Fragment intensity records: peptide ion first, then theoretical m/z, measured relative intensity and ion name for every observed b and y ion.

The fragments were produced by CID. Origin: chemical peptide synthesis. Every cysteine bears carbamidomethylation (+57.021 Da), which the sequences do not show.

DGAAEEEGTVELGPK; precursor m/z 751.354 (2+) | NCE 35
244.093, 18 (b3)
301.187, 27 (y3)
315.130, 12 (b4)
414.271, 17 (y4)
444.173, 19 (b5)
465.251, 6 (y9^2)
529.772, 4 (y10^2)
543.314, 50 (y5)
573.215, 26 (b6)
594.293, 4 (y11^2)
642.382, 27 (y6)
665.330, 12 (y13^2)
693.841, 8 (y14^2)
702.258, 48 (b7)
743.430, 79 (y7)
759.279, 5 (b8)
800.451, 100 (y8)
860.327, 14 (b9)
929.494, 75 (y9)
959.395, 19 (b10)
1058.536, 87 (y10)
1088.438, 13 (b11)
1187.579, 50 (y11)
1201.522, 25 (b12)
1258.616, 26 (y12)
1355.596, 3 (b14)

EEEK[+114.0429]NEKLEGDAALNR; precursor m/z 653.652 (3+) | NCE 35
259.092, 2 (b2)
272.664, 1 (y5^2)
289.162, 8 (y2)
358.688, 1 (y7^2)
372.662, 1 (b5^2)
388.135, 2 (b3)
402.246, 24 (y3)
423.209, 2 (y8^2)
473.283, 38 (y4)
479.751, 10 (y9^2)
501.230, 3 (b7^2)
543.799, 2 (y10^2)
544.320, 42 (y5)
557.772, 8 (b8^2)
608.320, 2 (y11^2)
622.294, 24 (b9^2)
630.273, 3 (b4)
659.347, 11 (y6)
665.341, 1 (y12^2)
708.318, 10 (b11^2)
716.369, 100 (y7)
743.836, 10 (b12^2)
744.316, 9 (b5)
779.355, 8 (b13^2)
786.410, 8 (y13^2)
835.897, 2 (b14^2)
845.411, 53 (y8)
850.932, 15 (y14^2)
873.358, 3 (b6)
892.919, 5 (b15^2)
915.453, 1 (y15^2)
958.495, 16 (y9)
1001.453, 4 (b7)
1114.537, 1 (b8)

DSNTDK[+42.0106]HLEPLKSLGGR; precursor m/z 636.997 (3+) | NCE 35
203.066, 5 (b2)
245.143, 2 (y5^2)
289.162, 7 (y3)
309.190, 9 (y6^2)
317.109, 5 (b3)
365.732, 4 (y7^2)
402.246, 15 (y4)
414.259, 68 (y8^2)
418.157, 9 (b4)
420.678, 6 (b7^2)
477.220, 23 (b8^2)
478.780, 25 (y9^2)
489.278, 64 (y5)
533.184, 20 (b5)
535.322, 22 (y10^2)
541.741, 6 (b9^2)
590.267, 12 (b10^2)
603.851, 64 (y11^2)
617.373, 43 (y6)
646.810, 5 (b11^2)
688.904, 72 (y12^2)
703.289, 7 (b6)
710.857, 4 (b12^2)
730.457, 7 (y7)
746.418, 85 (y13^2)
754.373, 11 (b13^2)
796.941, 100 (y14^2)
810.915, 5 (b14^2)
827.510, 28 (y8)
839.426, 7 (b15^2)
840.348, 11 (b7)
853.963, 64 (y15^2)
867.936, 5 (b16^2)
897.479, 5 (y16^2)
953.432, 14 (b8)
956.552, 9 (y9)
1069.636, 4 (y10)
1082.475, 35 (b9)
1292.612, 6 (b11)

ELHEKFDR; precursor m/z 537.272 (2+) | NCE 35
175.119, 16 (y1)
290.146, 3 (y2)
380.193, 14 (b3)
416.209, 100 (y6^2)
437.214, 14 (y3)
472.751, 36 (y7^2)
509.235, 10 (b4)
565.309, 25 (y4)
637.330, 3 (b5)
694.352, 25 (y5)
831.411, 9 (y6)
899.426, 16 (b7)

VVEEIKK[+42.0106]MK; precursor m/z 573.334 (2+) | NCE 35
199.144, 16 (b2)
278.153, 6 (y2)
328.187, 7 (b3)
345.223, 2 (y5^2)
349.708, 1 (b6^2)
409.744, 4 (y6^2)
434.761, 16 (b7^2)
448.259, 41 (y3)
457.229, 20 (b4)
474.265, 89 (y7^2)
500.281, 1 (b8^2)
523.799, 65 (y8^2)
576.354, 2 (y4)
689.438, 38 (y5)
698.408, 3 (b6)
818.480, 41 (y6)
868.514, 22 (b7)
947.523, 100 (y7)
999.554, 19 (b8)
1046.591, 3 (y8)

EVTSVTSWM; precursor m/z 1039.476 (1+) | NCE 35
336.138, 10 (y2)
417.198, 7 (b4)
516.266, 27 (b5)
524.217, 30 (y4)
617.314, 23 (b6)
623.286, 13 (y5)
704.346, 40 (b7)
710.318, 17 (y6)
811.365, 23 (y7)
890.425, 100 (b8)

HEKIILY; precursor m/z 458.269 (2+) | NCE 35
182.081, 34 (y1)
267.109, 32 (b2)
295.165, 48 (y2)
311.190, 11 (b5^2)
367.732, 100 (b6^2)
389.739, 2 (y6^2)
395.204, 5 (b3)
508.288, 14 (b4)
621.372, 64 (b5)
649.428, 14 (y5)
734.456, 43 (b6)
778.471, 16 (y6)

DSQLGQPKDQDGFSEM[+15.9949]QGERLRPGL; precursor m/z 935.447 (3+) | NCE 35
331.125, 3 (b3)
444.209, 6 (b4)
555.361, 6 (y5)
586.814, 6 (y10^2)
629.289, 6 (b6)
694.851, 6 (y12^2)
726.342, 6 (b7)
768.385, 13 (y13^2)
796.896, 68 (y14^2)
840.505, 13 (y7)
854.437, 6 (b8)
897.526, 81 (y8)
918.439, 45 (y16^2)
969.464, 10 (b9)
975.952, 13 (y17^2)
1040.000, 3 (y18^2)
1088.526, 100 (y19^2)
1172.620, 10 (y10)
1181.066, 35 (y21^2)
1182.032, 23 (b21^2)
1212.549, 19 (b11)
1237.608, 10 (y22^2)

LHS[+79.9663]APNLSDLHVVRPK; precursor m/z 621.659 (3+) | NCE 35
200.637, 1 (y3^2)
244.166, 11 (y2)
245.096, 2 (b4^2)
251.150, 46 (b2)
293.623, 2 (b5^2)
350.644, 5 (b6^2)
368.235, 14 (y6^2)
400.267, 11 (y3)
407.186, 2 (b7^2)
418.149, 5 (b3)
424.777, 35 (y7^2)
450.702, 4 (b8^2)
482.290, 7 (y8^2)
489.186, 4 (b4)
499.335, 38 (y4)
508.216, 15 (b9^2)
525.806, 6 (y9^2)
564.758, 20 (b10^2)
586.238, 12 (b5)
598.404, 40 (y5)
633.287, 11 (b11^2)
639.370, 4 (y11^2)
682.822, 12 (b12^2)
687.896, 59 (y12^2)
700.281, 5 (b6)
723.415, 47 (y13^2)
732.356, 17 (b13^2)
735.462, 17 (y6)
806.914, 100 (y14^2)
810.406, 12 (b14^2)
813.365, 2 (b7)
848.547, 7 (y7)
858.933, 3 (b15^2)
875.443, 2 (y15^2)
900.398, 19 (b8)
963.573, 2 (y8)
1015.424, 14 (b9)
1050.605, 1 (y9)
1128.509, 4 (b10)
1163.690, 1 (y10)
1277.732, 1 (y11)